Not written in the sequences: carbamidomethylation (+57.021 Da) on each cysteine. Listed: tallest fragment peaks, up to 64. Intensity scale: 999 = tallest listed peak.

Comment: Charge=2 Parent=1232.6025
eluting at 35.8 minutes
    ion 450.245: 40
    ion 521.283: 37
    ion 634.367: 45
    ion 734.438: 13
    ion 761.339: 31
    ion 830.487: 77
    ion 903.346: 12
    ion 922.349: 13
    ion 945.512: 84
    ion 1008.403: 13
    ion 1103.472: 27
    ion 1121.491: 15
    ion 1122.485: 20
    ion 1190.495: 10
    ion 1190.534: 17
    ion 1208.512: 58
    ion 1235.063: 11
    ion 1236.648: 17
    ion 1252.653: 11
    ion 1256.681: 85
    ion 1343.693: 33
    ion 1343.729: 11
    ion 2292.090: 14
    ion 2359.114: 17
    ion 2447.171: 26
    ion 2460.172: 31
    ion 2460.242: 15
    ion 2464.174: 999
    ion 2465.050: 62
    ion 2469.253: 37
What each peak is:
450.245: y3 +FQR
521.283: y4 +A
634.367: y5 +L
830.487: y7 +PV
945.512: y8 +D
1256.681: y11 +PDV
1343.693: y12 +S
2292.090: y21
761.339: b8
1008.403: b10 +CS
1121.491: b11 +L
1208.512: b12 +S
903.346: b9-18
1103.472: b11-18
1190.495: b12-18
2464.174: precursor
1122.485: b11 iso1
Ranking:
1) ATISDSADCSLSPDVDPVLAFQR - 90%
Chemical formula: C104H166N28O39S | Precursor error: +12.9 ppm | Intensity explained: 85% | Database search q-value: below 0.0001 | Protein's organism: Mus musculus | Order taken from the database: A1-T2, I3-D8, C9-S10, P13-V15, P17-V18, F21-R23

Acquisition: The sample was sourced from Mus musculus. Sample details: material: bone marrow myeloma cells; treatment: immunoprecipitation with anti-YBX1 antibody; extract: YBX1 immunoprecipitate, in-gel trypsin digest. The proteins were cleaved with trypsin. MS instrument: Q Exactive HF | fragmentation: CID.